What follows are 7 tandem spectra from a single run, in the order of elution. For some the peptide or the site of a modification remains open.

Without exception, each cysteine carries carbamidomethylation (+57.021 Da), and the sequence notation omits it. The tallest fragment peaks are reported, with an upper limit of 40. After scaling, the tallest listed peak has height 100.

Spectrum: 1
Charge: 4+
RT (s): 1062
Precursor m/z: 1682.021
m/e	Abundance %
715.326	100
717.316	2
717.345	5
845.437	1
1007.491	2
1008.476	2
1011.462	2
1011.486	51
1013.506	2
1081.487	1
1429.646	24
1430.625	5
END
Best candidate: not identified

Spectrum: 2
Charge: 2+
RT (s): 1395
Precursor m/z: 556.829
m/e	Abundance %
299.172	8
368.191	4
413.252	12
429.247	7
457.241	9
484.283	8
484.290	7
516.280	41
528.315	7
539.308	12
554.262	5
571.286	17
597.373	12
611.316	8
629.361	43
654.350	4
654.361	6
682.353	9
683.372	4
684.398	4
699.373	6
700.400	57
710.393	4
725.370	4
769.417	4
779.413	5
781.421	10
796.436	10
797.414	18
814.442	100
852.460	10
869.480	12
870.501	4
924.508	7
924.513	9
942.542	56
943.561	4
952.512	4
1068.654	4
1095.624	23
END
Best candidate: no confident match

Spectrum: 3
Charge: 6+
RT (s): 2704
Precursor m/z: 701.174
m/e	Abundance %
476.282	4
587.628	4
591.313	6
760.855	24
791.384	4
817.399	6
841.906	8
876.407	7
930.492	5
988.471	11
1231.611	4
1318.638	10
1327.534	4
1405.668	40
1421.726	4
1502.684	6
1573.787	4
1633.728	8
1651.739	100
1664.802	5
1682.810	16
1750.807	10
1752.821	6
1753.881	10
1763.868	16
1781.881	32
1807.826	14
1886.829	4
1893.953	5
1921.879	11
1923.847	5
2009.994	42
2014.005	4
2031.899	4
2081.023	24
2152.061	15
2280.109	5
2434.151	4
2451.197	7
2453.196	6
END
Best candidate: no confident match

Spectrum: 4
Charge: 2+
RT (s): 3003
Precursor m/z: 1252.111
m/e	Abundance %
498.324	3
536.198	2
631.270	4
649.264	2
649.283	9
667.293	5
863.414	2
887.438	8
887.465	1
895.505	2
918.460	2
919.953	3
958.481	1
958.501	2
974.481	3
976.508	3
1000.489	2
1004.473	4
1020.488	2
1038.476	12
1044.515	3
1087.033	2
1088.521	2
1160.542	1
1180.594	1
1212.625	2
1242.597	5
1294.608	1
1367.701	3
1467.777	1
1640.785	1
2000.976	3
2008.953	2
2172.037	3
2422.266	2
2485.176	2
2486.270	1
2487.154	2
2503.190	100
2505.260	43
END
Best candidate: none found

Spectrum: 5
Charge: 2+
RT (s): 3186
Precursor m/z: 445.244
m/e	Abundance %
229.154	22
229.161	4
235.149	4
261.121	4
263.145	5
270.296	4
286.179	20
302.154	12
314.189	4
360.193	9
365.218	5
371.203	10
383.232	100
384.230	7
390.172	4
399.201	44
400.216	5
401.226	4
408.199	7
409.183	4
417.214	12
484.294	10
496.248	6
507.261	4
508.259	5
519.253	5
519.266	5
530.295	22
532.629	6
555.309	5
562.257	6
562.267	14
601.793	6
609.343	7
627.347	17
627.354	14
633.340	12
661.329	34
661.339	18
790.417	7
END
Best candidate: unknown

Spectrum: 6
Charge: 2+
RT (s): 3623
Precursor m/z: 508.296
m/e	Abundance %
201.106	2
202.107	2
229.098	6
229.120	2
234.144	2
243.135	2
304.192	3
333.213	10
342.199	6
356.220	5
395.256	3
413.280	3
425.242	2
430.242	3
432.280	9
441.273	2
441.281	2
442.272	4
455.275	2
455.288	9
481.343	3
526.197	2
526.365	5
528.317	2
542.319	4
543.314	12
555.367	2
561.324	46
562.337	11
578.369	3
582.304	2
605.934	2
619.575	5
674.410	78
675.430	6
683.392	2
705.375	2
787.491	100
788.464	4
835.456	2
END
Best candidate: unknown

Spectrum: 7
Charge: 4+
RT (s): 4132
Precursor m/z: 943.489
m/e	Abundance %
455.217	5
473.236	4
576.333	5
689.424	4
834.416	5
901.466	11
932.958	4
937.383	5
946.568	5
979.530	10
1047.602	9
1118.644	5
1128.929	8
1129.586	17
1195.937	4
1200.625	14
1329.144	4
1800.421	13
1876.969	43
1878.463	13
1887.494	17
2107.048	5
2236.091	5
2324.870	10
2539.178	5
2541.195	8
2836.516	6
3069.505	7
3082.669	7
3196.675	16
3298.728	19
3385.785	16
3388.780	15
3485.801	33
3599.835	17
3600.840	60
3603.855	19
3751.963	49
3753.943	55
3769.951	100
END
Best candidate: no reliable match

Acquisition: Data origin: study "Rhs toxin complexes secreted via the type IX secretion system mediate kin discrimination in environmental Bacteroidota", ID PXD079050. The specimen is from Chryseobacterium nematophagum. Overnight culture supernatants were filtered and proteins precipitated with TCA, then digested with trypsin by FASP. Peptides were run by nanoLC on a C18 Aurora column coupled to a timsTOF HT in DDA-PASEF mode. Sample conditions: material: culture supernatant (secreted proteins); genotype: wild type; time: overnight culture; extract: TCA precipitation. Enzyme used for proteolysis: trypsin. The experiment used timsTOF HT as its mass spectrometer.